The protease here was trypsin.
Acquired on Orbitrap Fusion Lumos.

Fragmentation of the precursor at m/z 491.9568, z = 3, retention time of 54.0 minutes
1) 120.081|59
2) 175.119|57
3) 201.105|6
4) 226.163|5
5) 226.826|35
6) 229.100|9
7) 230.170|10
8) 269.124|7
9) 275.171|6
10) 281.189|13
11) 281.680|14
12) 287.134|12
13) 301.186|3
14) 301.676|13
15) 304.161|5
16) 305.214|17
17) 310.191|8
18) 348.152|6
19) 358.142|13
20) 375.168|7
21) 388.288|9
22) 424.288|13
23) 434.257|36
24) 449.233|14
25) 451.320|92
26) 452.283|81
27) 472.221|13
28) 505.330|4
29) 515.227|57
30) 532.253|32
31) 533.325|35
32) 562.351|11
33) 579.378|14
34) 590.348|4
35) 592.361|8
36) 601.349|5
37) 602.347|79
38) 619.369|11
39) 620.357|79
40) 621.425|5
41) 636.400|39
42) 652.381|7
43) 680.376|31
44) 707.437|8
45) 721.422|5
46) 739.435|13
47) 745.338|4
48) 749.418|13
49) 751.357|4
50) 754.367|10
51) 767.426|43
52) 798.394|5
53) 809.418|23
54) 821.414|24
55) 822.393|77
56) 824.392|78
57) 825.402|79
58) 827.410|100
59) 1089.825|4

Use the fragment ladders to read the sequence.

Precursor neutral mass is 1472.849 Da (m/z 491.9568, charge state 3+).

Stepping through the y ions from the C-terminus, beginning from water plus a proton (19.018):
y1 451.320: +432.302 = K(+304.21)
y2 579.378: +128.058 = Q
y3 636.400: +57.022 = G
y4 707.437: +71.037 = A
Difference between MH+ and the last y ion: 766.42 = residues not identified by this step

From a start of one proton (1.007), the b ions read from the N-terminal end:
b1 434.257: +433.250 = E with the terminal +304.21
b2 533.325: +99.068 = V
b3 620.357: +87.032 = S
b4 767.426: +147.069 = F

Match = (+304.21)-EVSFAGQK(+304.21), mass (calc.) = 1472.848 Da.

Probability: 0.99
Annotation: immonium F at 120.081, y1²⁺ at 226.163, y2-NH3²⁺ at 281.680, whole tag at 305.214, y3-NH3²⁺ at 310.191, b1 at 434.257, y1 at 451.320, a2 at 505.330, b2 at 533.325, y2-NH3 at 562.351, y2 at 579.378, a3 at 592.361, b3-H2O at 602.347, y3-NH3 at 619.369, b3 at 620.357, y3 at 636.400, y4 at 707.437, a4 at 739.435, b4-H2O at 749.418, b4 at 767.426